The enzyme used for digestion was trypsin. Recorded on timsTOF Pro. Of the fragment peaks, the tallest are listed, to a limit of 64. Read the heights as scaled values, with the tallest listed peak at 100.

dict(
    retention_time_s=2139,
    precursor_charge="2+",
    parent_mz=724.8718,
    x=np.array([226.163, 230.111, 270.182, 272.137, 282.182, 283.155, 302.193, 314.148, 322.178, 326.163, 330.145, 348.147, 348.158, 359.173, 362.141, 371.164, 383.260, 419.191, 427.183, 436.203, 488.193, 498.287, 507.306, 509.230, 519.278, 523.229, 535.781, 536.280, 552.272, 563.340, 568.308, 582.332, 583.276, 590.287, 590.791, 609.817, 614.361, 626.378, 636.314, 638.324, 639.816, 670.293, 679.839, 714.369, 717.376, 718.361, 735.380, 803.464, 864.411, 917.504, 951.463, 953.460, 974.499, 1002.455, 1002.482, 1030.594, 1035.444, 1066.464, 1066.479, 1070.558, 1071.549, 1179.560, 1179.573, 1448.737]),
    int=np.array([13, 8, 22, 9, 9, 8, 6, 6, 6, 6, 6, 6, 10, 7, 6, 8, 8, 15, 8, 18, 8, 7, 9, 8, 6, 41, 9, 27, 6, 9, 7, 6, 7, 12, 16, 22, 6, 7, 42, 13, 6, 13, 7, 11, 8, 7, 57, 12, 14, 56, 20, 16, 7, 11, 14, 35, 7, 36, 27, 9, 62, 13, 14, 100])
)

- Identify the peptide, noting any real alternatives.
  LGVLDSEVISM[Oxidation]NR [99%]

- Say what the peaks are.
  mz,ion
270.182,b3
272.137,y2-NH3
348.158,ISM[Oxidation] internal
383.260,b4
436.203,y3
498.287,b5
523.229,y4
590.287,y10++
590.791,y10++ iso1
636.314,y5
639.816,y11++
714.369,b7
717.376,y6-H2O
718.361,y6-NH3
735.380,y6
864.411,y7
951.463,y8
1002.482,y9-CH4SO
1066.479,y9
1179.573,y10
1448.737,prec

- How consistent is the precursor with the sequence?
  The m/z calculates to 724.8743, so the error is -3.5 ppm.